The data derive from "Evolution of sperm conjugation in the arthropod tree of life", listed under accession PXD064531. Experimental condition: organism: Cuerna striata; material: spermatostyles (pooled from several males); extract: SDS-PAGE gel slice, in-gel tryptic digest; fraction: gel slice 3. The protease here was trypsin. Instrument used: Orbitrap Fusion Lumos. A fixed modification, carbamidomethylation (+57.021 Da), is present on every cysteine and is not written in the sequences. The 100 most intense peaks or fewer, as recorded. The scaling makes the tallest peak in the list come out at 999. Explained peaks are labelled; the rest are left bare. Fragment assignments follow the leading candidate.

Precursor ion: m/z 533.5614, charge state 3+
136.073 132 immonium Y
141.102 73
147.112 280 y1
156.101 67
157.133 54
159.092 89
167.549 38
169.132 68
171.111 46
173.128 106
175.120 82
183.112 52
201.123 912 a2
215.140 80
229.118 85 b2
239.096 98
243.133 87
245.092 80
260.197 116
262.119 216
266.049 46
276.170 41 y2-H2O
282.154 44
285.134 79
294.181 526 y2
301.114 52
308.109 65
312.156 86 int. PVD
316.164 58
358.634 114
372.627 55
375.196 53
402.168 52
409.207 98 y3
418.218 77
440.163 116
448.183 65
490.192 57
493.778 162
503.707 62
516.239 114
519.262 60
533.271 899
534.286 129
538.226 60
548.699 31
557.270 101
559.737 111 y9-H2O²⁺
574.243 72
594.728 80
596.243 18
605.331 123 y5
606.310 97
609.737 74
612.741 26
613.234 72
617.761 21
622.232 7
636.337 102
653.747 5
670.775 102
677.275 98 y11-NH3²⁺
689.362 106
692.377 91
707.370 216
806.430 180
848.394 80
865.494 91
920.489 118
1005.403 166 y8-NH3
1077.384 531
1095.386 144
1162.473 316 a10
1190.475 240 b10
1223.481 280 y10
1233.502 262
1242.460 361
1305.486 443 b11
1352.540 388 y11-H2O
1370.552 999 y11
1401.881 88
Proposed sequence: DIFSNEYSPVDFK, carrying a calcium ion in place of two protons (+37.947 Da) at an undetermined site (confidence 0.90)
Observed mass: 1597.662 Da